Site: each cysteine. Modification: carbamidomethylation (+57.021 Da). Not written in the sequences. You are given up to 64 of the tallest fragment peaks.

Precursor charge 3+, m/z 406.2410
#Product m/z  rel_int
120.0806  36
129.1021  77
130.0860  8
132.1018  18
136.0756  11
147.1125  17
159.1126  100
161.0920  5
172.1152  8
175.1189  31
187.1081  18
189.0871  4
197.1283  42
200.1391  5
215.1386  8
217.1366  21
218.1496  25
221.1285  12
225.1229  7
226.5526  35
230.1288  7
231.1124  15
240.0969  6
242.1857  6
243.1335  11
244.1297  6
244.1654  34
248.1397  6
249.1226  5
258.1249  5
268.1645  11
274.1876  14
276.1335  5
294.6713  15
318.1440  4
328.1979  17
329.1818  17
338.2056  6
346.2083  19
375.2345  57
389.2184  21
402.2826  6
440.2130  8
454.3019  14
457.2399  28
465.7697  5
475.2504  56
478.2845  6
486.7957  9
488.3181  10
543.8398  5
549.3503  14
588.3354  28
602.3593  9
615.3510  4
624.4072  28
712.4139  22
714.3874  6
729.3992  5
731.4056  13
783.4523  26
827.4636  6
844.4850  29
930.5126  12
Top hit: MLKLENITVR [secure, 99%]
Chemical formula: C53H97N15O15S; Precursor error: +0.2 ppm; Explained intensity: 20%; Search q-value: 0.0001; Protein: ABC-type branched-chain amino acid transport systems, ATPase component (Ferpe_0632, H9UB68); Location: 1-10; Neutral mass: 1215.701 Da; Order not shown by the fragments: M1-L2
Marked peaks:
* 175.1189 = y1
* 274.1876 = y2
* 375.2345 = y3
* 488.3181 = y4
* 602.3593 = y5
* 731.4056 = y6
* 844.4850 = y7
* 486.7957 = y8++
* 615.3510 = b5
* 729.3992 = b6
* 714.3874 = y6-NH3
* 827.4636 = y7-NH3
* 478.2845 = y8-NH3++
* 217.1366 = a2
Looks chimeric with: VSTFAYFVKR (3+), giving b2 187.1081, y3 402.2826, y4 549.3503, y5 712.4139, y6 783.4523, y7 930.5126

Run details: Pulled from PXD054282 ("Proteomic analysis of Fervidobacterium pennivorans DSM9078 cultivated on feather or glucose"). In terms of species, the sample is from Fervidobacterium pennivorans DSM 9078. The protease here was trypsin. Instrument of acquisition: Orbitrap Exploris 480.